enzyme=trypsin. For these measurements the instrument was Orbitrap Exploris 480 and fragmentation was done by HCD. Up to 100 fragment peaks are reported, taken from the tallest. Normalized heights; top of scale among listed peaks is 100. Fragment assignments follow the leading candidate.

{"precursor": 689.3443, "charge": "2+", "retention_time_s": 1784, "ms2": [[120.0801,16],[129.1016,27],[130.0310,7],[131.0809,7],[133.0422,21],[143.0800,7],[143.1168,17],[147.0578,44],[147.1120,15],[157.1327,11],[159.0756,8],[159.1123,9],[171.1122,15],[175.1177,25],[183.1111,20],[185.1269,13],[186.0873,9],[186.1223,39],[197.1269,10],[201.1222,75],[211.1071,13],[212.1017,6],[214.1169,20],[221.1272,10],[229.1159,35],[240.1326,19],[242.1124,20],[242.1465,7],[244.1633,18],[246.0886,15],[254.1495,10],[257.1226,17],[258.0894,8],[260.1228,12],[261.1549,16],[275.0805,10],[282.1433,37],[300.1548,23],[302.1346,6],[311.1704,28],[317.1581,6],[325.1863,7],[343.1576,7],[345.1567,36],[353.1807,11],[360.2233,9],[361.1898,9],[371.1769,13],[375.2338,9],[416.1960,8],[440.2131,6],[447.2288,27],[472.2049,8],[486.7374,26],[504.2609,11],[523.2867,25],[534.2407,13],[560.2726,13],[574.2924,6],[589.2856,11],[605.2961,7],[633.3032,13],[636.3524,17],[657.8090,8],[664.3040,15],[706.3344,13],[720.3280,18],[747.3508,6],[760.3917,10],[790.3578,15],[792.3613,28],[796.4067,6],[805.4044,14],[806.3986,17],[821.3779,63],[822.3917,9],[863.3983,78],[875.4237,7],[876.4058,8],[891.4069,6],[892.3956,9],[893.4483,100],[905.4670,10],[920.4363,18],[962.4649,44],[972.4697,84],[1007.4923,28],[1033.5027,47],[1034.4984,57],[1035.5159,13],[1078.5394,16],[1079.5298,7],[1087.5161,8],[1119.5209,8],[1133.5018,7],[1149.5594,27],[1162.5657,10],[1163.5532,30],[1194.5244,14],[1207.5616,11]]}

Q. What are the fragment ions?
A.
| m/z | ion |
|---|---|
| 147.11 | y1 +K |
| 261.15 | y2 +N |
| 360.22 | y3 +V |
| 523.29 | y4 +Y |
| 796.41 | y6 +C(+57.02)I |
| 893.45 | y7 +P |
| 447.23 | y7++ |
| 1007.49 | y8 +N |
| 1078.54 | y9 +A |
| 1149.56 | y10 +A |
| 229.12 | b2 +EV |
| 300.15 | b3 +A |
| 129.10 | y1-H2O |
| 211.11 | b2-H2O |
| 282.14 | b3-H2O |
| 353.18 | b4-H2O |
| 201.12 | a2 |
| 257.12 | AAN internal |
| 633.30 | PC(+57.02)IYV internal |
| 747.35 | PC(+57.02)IYVN internal |
| 133.04 | immonium C(cam) |

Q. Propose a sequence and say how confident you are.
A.
1. EVAANPC(+57.02)IYVNK - 99%

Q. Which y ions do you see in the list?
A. y1, y2, y3, y4, y6, y7, y8, y9 and y10.

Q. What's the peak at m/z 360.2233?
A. Identity of m/z 360.2233: y3 - the last 3 residues (VNK), charge 1+.